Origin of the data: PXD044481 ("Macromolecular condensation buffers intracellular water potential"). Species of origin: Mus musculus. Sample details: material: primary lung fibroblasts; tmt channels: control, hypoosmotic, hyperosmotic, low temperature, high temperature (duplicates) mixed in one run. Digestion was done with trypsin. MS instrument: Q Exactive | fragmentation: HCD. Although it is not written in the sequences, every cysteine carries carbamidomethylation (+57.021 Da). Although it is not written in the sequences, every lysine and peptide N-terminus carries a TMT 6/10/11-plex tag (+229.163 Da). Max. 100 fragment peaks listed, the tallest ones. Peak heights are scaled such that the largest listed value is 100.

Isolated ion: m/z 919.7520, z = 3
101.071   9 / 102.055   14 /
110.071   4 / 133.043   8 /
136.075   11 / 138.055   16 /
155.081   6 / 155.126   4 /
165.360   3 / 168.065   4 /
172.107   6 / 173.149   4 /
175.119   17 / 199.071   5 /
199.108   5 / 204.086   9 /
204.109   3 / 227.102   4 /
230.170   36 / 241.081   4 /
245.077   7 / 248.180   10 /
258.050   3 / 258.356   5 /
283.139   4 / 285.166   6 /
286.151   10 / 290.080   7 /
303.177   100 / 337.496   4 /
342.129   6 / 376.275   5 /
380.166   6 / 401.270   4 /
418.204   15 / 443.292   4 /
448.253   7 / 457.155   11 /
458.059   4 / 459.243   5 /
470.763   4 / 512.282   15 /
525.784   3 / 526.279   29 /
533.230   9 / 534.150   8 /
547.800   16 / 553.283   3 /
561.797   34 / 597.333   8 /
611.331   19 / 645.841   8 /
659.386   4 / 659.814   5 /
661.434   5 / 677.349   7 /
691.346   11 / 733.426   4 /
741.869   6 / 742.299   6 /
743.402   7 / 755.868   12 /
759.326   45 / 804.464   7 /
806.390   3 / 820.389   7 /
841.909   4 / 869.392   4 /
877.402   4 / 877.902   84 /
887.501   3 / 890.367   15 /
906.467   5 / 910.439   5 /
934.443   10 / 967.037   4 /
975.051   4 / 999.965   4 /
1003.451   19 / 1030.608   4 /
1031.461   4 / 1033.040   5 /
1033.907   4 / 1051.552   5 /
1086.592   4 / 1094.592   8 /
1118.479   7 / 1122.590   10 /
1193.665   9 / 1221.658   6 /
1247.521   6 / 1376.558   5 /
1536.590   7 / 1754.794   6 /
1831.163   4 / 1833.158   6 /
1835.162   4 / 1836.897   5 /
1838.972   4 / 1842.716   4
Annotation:
- 175.119: y1
- 303.177: y2
- 418.204: y3
- 533.230: y4
- 759.326: y6
- 380.166: y6(2+)
- 890.367: y7
- 1003.451: y8
- 1118.479: y9
- 1247.521: y10
- 1376.558: y11
- 1536.590: y12
- 443.292: b2
- 1051.552: b7
- 526.279: b7(2+)
- 1122.590: b8
- 561.797: b8(2+)
- 1221.658: b9
- 611.331: b9(2+)
- 691.346: b10(2+)
- 755.868: b11(2+)
- 820.389: b12(2+)
- 1754.794: b13
- 877.902: b13(2+)
- 934.443: b14(2+)
- 999.965: b15(2+)
- 285.166: y2-H2O
- 286.151: y2-NH3
- 742.299: y6-NH3
- 743.402: b5-NH3
- 906.467: b6-NH3
- 553.283: b8-NH3(2+)
- 869.392: b13-NH3(2+)
- 1094.592: a8
- 1193.665: a9
- 199.108: int PE-CO
- 227.102: int PE
- 245.077: int ED
- 290.080: int CE
- 342.129: int PED
- 457.155: int PEDD
- 534.150: int CEED
- 101.071: Q immonium
- 102.055: E immonium
- 133.043: C(cam) immonium
- 136.075: Y immonium
- 230.170: whole tag
First choice: GRPYGYQAVCEEDLMPEDDQR, 99%
Mods: only the fixed ones; Theoretical neutral mass: 2756.2373 Da; Error: -1.1 ppm; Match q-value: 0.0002; From protein: Putative RNA-binding protein 15B (Rbm15b, Q6PHZ5); Location: 310-330; Neutral mass: 2756.234 Da